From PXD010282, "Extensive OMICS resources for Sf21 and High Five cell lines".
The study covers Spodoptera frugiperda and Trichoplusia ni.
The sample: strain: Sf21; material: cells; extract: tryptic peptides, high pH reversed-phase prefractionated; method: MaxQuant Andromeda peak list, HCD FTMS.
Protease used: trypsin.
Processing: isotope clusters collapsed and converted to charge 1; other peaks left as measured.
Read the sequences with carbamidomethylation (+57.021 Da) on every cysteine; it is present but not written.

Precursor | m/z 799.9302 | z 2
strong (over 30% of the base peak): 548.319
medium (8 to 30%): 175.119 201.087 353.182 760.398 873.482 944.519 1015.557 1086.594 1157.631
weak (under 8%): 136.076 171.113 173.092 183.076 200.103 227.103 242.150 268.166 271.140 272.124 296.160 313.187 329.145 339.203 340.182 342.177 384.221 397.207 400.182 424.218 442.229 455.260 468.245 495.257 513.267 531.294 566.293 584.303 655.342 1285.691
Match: EALGAAAAALPDPYLR, 0.99
Formula: C72H115N19O22
Share of listed intensity explained: 88%
Bonds covered: 10 of 15
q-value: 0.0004
Precursor neutral mass: 1597.846 Da
Order taken from the database: E1-A2, G4-A5, P11-D12, P13-L15
Marked peaks: 136.076: immonium Y | 171.113: LG internal | 173.092: a2+ | 175.119: y1+ | 183.076: b2-H2O+ | 200.103: GAA internal | 201.087: b2+ | 242.150: ALG internal | 271.140: GAAA internal | 296.160: b3-H2O+ | 313.187: ALGA internal | 353.182: b4-H2O+ | 397.207: ALPD internal | 424.218: b5-H2O+ | 442.229: b5+ | 495.257: b6-H2O+ | 513.267: b6+ | 531.294: y4-NH3+ | 548.319: y4+ | 566.293: b7-H2O+ | 584.303: b7+ | 655.342: b8+ | 760.398: y6+ | 873.482: y7+ | 944.519: y8+ | 1015.557: y9+ | 1086.594: y10+ | 1157.631: y11+ | 1285.691: y13+